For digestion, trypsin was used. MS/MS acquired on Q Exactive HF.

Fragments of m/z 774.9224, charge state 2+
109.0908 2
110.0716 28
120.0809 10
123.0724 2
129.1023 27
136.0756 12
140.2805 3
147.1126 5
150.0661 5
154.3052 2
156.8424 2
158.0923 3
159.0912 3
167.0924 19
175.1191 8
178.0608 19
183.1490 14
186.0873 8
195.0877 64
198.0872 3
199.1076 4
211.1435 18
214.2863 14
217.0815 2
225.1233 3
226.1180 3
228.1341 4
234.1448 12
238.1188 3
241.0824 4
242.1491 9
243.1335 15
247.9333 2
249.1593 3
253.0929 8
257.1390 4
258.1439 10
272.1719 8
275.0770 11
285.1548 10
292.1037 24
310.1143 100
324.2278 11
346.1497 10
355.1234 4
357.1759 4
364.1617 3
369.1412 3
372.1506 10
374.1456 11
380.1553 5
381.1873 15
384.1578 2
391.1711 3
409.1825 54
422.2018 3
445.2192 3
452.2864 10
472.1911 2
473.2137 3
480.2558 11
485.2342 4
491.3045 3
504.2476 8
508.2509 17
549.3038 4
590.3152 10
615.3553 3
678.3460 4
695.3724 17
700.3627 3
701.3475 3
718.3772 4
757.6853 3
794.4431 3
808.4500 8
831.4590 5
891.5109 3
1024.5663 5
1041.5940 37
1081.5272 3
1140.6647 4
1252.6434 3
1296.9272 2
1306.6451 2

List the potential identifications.
1. GHDVVPLLQNEISK	secure

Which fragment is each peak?
147.1126 → y1
234.1448 → y2
590.3152 → y5
1041.5940 → y9
1140.6647 → y10
195.0877 → b2
310.1143 → b3
409.1825 → b4
508.2509 → b5
129.1023 → y1-18
700.3627 → y6-18
701.3475 → y6-17
1024.5663 → y9-17
292.1037 → b3-18
391.1711 → b4-18
167.0924 → a2
381.1873 → a4
480.2558 → a5
183.1490 → int(PL-28)
211.1435 → int(PL)
225.1233 → int(EI-18)
242.1491 → int(LQ)
243.1335 → int(EI)
253.0929 → int(HD)
324.2278 → int(PLL)
357.1759 → int(NEI)
372.1506 → int(QNE)
452.2864 → int(PLLQ)
485.2342 → int(LQNE)
695.3724 → int(PLLQNE)
110.0716 → immonium H

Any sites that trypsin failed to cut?
No site was missed.

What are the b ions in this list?
b2, b3, b4 and b5.

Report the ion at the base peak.
Peak at m/z 310.1143, assigned b3: the first 3 residues (GHD), charge 1+.